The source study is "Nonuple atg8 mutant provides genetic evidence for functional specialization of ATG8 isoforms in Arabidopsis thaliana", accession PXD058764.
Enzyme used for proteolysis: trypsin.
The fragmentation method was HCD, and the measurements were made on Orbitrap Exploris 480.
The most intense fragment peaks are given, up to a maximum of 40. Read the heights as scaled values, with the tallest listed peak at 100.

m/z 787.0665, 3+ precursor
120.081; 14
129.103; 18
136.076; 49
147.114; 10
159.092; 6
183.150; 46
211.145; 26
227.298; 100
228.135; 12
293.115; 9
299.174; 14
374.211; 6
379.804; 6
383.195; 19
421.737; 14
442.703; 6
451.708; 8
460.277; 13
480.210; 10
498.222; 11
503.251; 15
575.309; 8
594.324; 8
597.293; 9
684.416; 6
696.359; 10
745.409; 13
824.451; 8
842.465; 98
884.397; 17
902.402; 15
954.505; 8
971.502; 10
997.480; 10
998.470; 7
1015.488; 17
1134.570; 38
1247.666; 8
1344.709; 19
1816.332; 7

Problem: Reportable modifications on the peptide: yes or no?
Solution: No modifications to list.

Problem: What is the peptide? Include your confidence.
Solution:
1. INAWNSDTLPIYEPGLDDVVK	99%

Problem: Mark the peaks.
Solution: 147.11 = y1; 460.28 = y4; 575.31 = y5; 745.41 = y7; 842.47 = y8; 421.74 = y8²⁺; 971.50 = y9; 1134.57 = y10; 1247.67 = y11; 1344.71 = y12; 228.14 = b2; 299.17 = b3; 902.40 = b8; 1015.49 = b9; 129.10 = y1-H2O; 824.45 = y8-H2O; 884.40 = b8-H2O; 997.48 = b9-H2O; 998.47 = b9-NH3; 183.15 = int. LP-CO; 211.15 = int. LP; 293.12 = int. YE; 374.21 = int. PIY; 383.20 = int. PGLD; 498.22 = int. PGLDD; 503.25 = int. PIYE; 597.29 = int. PGLDDV; 136.08 = imm Y; 159.09 = imm W